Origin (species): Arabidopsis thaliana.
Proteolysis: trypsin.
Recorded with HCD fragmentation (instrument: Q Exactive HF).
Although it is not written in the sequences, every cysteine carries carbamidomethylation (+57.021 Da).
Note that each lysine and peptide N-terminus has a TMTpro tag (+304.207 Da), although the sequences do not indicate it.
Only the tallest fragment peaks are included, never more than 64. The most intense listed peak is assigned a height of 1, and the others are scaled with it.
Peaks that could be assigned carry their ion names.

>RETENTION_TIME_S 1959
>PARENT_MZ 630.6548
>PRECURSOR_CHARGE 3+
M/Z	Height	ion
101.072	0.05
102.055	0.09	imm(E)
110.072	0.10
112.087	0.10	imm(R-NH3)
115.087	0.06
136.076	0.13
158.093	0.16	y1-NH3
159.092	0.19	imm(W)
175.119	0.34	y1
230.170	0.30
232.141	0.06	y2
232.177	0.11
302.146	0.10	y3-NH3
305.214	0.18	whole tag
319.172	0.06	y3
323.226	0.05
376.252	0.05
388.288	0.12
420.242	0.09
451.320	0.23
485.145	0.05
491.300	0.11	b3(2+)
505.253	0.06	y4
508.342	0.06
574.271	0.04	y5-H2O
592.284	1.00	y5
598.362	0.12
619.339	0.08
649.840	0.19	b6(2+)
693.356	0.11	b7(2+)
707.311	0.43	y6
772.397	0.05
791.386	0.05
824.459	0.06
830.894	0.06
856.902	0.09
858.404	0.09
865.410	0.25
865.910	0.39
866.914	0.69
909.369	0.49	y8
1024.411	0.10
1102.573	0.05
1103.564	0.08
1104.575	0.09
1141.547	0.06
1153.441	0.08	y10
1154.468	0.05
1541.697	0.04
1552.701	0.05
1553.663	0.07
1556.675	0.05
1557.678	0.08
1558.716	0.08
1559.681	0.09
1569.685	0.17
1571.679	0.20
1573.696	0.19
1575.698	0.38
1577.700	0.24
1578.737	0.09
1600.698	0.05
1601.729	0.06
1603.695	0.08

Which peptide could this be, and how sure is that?
KEDSDDSWSGR
Assignment confidence: firm
Not ruled out: nothing close

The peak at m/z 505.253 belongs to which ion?
m/z 505.253 is due to y4, that is, the last 4 residues (WSGR), charge 1+.

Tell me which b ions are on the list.
b3, b6 and b7.

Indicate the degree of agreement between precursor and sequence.
m/z (calc) = 630.6543; error = +0.7 ppm.